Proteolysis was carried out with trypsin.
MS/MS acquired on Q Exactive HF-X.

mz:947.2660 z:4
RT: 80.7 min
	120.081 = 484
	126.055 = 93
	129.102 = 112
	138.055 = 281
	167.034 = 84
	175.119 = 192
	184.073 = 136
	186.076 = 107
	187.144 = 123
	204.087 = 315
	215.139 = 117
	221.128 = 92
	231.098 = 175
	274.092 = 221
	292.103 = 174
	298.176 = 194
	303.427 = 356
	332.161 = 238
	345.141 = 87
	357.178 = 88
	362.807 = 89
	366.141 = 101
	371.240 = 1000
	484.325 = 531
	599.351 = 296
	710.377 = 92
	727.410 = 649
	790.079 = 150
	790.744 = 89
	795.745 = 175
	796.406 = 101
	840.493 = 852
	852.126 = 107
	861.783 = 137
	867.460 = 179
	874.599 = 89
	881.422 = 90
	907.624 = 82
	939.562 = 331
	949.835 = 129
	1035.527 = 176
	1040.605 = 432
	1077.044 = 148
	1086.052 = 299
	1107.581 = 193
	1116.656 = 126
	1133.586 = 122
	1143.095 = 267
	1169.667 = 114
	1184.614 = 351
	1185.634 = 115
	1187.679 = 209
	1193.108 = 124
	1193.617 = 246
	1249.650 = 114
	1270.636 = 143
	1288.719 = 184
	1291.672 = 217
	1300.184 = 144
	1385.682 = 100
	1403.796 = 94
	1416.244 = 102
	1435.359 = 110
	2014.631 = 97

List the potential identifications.
TEVSNNHVLIYLDKVTNETLTLTFTVLQDIPVR (prob. 99%)

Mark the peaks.
Imm-F = 120.081, y1 = 175.119, int TL-CO = 187.144, int TL = 215.139, b2 = 231.098, int TNE = 345.141, int LQD = 357.178, y3 = 371.240, y4 = 484.325, y5 = 599.351, y6-NH3 = 710.377, y6 = 727.410, b21+++ = 795.745, y7 = 840.493, b8 = 881.422, y8 = 939.562, b25+++ = 949.835, b18++ = 1035.527, y9 = 1040.605, b19-H2O++ = 1077.044, b19++ = 1086.052, b10 = 1107.581, b20-H2O++ = 1133.586, y10-H2O = 1169.667, b21-NH3++ = 1184.614, y10 = 1187.679, b21++ = 1193.108, b21++ 13C = 1193.617, b22++ = 1249.650, b11 = 1270.636, y11 = 1288.719, b23-NH3++ = 1291.672, b23++ = 1300.184